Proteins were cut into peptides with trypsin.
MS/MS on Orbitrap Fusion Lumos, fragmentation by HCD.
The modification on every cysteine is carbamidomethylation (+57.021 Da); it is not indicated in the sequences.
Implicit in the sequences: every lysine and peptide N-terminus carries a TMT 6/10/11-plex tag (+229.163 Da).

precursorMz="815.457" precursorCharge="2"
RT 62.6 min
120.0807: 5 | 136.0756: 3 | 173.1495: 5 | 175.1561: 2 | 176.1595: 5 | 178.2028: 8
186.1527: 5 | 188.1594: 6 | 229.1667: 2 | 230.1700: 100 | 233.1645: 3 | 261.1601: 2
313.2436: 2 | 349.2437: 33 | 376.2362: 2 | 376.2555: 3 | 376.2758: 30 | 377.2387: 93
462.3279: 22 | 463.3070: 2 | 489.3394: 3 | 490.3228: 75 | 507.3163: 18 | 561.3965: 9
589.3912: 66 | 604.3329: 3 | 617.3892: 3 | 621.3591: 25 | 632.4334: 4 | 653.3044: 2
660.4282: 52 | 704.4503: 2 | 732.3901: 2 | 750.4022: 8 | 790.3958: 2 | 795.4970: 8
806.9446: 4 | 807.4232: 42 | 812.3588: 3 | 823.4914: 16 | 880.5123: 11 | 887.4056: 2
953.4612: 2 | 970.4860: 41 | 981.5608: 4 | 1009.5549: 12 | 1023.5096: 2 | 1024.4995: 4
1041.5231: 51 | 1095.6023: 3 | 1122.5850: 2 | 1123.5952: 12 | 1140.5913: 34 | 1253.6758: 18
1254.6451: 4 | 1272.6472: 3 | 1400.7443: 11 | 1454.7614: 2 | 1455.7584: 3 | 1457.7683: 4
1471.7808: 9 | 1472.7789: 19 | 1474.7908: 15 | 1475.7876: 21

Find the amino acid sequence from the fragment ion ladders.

The precursor ion at m/z 815.457 carries charge 2+, so its neutral mass is 1628.899 Da.

Series: y; read from: C-terminus; start: water plus a proton (19.018):
y1 376.2758: +357.2580 = K(+229.16)
y2 507.3163: +131.0405 = M
y3 621.3591: +114.0428 = N
y4 750.4022: +129.0431 = E
y5 807.4232: +57.0210 = G
y6 970.4860: +163.0628 = Y
y7 1041.5231: +71.0371 = A
y8 1140.5913: +99.0682 = V
y9 1253.6758: +113.0845 = L/I
Whole peptide (MH+) minus the last y ion: 376.23 = F with the terminal +229.16

Beginning at a proton (1.007), read the b ions from the N-terminus:
b1 377.2387: +376.2314 = F with the terminal +229.16
b2 490.3228: +113.0841 = L/I
b3 589.3912: +99.0684 = V
b4 660.4282: +71.0370 = A
b5 823.4914: +163.0632 = Y
b6 880.5123: +57.0209 = G
b7 1009.5549: +129.0426 = E
b8 1123.5952: +114.0403 = N
b9 1254.6451: +131.0499 = M
Gap from the last b ion to MH+ - H2O: 357.25 = K(+229.16)

The peptide matched here is FIVAYGENMK; its mass is calculated as 1628.900 Da. The ladders do not distinguish L from I.

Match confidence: confident, 99%
Explained peaks:
120.08  imm. F
136.08  imm. Y
230.17  whole tag
349.24  a1
376.28  y1
377.24  b1
462.33  a2
490.32  b2
507.32  y2
561.40  a3
589.39  b3
604.33  y3-NH3
621.36  y3
632.43  a4
660.43  b4
732.39  y4-H2O
750.40  y4
790.40  y5-NH3
795.50  a5
806.94  p-NH3++
807.42  y5
823.49  b5
880.51  b6
953.46  y6-NH3
970.49  y6
981.56  a7
1009.55  b7
1023.51  y7-H2O
1024.50  y7-NH3
1041.52  y7
1095.60  a8
1122.59  y8-H2O
1123.60  b8
1140.59  y8
1253.68  y9
1254.65  b9